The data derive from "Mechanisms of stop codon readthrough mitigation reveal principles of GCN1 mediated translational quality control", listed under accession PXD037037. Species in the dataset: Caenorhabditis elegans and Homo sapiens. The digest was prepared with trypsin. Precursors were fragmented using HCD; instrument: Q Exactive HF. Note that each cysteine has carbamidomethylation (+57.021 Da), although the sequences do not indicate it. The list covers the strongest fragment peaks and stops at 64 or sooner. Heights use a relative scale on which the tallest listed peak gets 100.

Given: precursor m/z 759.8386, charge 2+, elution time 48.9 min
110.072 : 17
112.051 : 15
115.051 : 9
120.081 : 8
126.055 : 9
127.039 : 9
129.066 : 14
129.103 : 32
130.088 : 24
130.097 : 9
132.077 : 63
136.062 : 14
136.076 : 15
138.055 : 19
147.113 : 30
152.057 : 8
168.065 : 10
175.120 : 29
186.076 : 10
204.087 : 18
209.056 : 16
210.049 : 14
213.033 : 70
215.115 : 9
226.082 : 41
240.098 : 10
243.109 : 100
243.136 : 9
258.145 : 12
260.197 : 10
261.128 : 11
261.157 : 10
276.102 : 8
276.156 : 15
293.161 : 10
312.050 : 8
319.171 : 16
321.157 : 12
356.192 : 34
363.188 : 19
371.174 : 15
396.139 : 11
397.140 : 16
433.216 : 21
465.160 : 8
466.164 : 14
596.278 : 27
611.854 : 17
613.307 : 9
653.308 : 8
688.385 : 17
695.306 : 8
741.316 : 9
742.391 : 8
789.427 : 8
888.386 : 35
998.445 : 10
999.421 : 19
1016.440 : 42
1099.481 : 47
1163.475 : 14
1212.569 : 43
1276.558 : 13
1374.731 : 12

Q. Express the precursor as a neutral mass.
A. That works out to 1517.663 Da: (m/z − 1.00728) × 2.

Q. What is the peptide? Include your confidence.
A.
1. NQLM(+15.99)QEYYNSGR, probability 0.99

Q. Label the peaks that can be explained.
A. {"136.08": "Y immonium", "175.12": "y1", "215.12": "a2", "226.08": "b2-NH3", "243.11": "b2", "319.17": "y3", "356.19": "b3", "371.17": "y6-H2O^2", "433.22": "y4", "596.28": "y5", "888.39": "y7", "998.45": "y8-H2O", "999.42": "y8-NH3", "1016.44": "y8", "1099.48": "y9-CH4SO", "1163.48": "y9", "1212.57": "y10-CH4SO", "1276.56": "y10"}

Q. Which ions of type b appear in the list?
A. b2 and b3.

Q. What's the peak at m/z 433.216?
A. The peak at m/z 433.216 is y4: the last 4 residues (NSGR), charge 1+.